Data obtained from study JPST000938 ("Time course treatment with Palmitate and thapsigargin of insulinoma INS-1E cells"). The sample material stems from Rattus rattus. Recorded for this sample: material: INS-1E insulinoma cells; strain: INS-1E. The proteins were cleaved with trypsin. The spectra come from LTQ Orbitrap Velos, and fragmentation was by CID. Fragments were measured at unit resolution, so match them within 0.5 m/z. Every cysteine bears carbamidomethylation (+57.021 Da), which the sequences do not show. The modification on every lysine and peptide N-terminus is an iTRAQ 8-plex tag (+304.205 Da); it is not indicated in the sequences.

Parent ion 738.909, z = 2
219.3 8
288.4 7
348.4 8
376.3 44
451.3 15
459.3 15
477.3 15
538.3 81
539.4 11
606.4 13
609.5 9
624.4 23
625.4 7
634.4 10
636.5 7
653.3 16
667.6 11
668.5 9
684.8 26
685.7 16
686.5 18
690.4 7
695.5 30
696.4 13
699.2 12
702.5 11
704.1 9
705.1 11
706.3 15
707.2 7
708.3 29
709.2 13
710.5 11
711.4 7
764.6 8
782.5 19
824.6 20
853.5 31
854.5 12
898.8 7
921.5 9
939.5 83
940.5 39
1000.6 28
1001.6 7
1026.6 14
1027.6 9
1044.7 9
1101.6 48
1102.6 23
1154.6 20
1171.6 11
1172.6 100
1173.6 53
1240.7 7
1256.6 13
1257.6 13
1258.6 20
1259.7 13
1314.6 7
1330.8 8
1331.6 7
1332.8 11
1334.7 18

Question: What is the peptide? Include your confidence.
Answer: ATFAEDSK
Conf.: very high, 99%

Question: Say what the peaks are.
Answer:
b1	376.3
y1	451.3
b2-H2O	459.3
b2	477.3
y2	538.3
y2 iso1	539.4
b3-H2O	606.4
b3	624.4
b3 iso1	625.4
y3-NH3	636.5
y3	653.3
b4	695.5
b4 iso1	696.4
y4-H2O	764.6
y4	782.5
b5	824.6
y5	853.5
y5 iso1	854.5
b6-H2O	921.5
b6	939.5
b6 iso1	940.5
y6	1000.6
y6 iso1	1001.6
b7	1026.6
b7 iso1	1027.6
y7	1101.6
y7 iso1	1102.6